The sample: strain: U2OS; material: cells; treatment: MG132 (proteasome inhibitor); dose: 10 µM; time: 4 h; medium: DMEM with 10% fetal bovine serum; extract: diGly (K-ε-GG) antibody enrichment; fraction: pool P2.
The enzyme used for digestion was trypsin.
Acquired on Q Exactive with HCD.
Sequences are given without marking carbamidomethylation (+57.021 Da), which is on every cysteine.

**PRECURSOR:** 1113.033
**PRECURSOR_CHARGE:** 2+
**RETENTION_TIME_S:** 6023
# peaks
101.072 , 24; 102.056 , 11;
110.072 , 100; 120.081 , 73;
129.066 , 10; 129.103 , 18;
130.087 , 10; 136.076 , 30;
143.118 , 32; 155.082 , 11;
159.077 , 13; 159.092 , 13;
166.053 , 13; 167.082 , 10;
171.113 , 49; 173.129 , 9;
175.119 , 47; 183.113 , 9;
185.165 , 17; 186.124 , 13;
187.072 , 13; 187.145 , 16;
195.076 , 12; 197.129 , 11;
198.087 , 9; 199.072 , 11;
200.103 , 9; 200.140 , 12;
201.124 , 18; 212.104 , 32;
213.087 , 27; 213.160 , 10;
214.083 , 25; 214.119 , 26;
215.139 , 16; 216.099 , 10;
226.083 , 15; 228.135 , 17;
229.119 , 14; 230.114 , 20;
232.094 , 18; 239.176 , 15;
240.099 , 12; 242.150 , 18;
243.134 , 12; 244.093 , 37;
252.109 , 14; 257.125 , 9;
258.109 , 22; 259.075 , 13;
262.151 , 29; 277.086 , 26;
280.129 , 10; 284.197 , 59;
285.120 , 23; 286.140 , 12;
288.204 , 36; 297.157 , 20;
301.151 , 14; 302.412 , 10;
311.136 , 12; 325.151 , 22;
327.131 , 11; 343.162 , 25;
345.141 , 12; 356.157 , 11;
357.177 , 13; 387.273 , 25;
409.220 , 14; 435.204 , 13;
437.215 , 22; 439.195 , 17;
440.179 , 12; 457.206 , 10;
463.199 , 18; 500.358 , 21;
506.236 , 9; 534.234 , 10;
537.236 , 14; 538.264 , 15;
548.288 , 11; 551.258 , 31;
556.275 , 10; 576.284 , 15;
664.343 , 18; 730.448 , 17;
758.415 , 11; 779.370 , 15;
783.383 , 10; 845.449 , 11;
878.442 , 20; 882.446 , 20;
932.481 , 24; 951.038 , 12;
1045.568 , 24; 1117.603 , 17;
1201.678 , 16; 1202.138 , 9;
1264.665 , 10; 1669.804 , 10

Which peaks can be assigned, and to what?
ion	m/z
y1	175.119
y2	288.204
y3	387.273
y4	500.358
y6	730.448
y9	1117.603
y10	1264.665
y13	1669.804
b2	244.093
b3	343.162
b4	457.206
b5	556.275
b2-18	226.083
b3-18	325.151
b4-18	439.195
b4-17	440.179
b5-18	538.264
a1	102.056
a2	216.099
F immonium	120.081

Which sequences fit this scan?
ENVNVEEM(ox)FNCITELVLR
Probability: 0.99

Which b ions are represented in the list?
b2, b3, b4 and b5.

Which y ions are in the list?
y1, y2, y3, y4, y6, y9, y10 and y13.

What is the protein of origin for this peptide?
Ras-related protein Rab-35 (RAB35, Q15286), residues 153 to 170.

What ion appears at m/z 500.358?
m/z 500.358 is due to y4, that is, the last 4 residues (LVLR), charge 1+.